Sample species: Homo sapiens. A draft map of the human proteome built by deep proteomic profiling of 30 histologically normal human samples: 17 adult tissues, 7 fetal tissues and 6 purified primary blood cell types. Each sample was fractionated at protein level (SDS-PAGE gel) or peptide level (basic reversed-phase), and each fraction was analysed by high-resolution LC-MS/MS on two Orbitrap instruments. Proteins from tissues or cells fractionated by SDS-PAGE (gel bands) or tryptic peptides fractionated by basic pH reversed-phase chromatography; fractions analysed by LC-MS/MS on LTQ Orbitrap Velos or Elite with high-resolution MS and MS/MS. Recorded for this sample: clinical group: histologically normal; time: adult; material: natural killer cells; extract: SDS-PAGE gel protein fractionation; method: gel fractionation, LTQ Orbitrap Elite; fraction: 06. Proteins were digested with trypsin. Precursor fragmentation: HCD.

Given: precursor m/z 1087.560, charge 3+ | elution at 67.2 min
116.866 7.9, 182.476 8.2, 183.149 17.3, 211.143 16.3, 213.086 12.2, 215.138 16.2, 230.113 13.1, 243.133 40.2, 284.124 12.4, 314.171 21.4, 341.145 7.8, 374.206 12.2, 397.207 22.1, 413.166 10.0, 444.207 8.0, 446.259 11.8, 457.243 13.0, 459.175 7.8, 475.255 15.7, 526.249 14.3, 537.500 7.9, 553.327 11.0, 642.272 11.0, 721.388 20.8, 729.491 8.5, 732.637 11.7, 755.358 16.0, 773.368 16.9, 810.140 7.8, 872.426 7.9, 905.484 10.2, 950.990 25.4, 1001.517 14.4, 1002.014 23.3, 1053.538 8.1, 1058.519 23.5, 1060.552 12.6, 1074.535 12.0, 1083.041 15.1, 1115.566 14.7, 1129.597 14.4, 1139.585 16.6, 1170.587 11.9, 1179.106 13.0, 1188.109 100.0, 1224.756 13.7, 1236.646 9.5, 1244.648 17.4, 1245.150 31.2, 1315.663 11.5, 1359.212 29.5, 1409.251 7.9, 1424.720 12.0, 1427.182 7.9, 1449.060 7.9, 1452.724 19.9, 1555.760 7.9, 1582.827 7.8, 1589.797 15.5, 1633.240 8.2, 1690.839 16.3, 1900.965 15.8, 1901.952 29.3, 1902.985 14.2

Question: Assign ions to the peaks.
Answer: 446.259 -> y4, 721.388 -> y6, 1129.597 -> y10, 1315.663 -> y12, 1452.724 -> y13, 1589.797 -> y14, 1690.839 -> y15, 1900.965 -> y17, 950.990 -> y17(2+), 1001.517 -> y18(2+), 1083.041 -> y19(2+), 1139.585 -> y20(2+), 1188.109 -> y21(2+), 1244.648 -> y22(2+), 1359.212 -> y24(2+), 243.133 -> b2, 314.171 -> b3, 773.368 -> b7, 1002.014 -> b18(2+), 1074.535 -> y19-NH3(2+), 1179.106 -> y21-H2O(2+), 397.207 -> b4-H2O, 526.249 -> b5-H2O, 755.358 -> b7-H2O, 215.138 -> a2, 183.149 -> int LP-CO, 211.143 -> int LP, 230.113 -> int TQ, 374.206 -> int PIY, 475.255 -> int PIYT, 1245.150 -> y22(2+) iso1

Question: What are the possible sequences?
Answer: LEATETQLPIYTPLTHHGELTGHFQGEIK
Probability: 99%

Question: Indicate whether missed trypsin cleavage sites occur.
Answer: Count: 0.

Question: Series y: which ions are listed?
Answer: y4, y6, y10, y12, y13, y14, y15, y17, y18, y19, y20, y21, y22 and y24.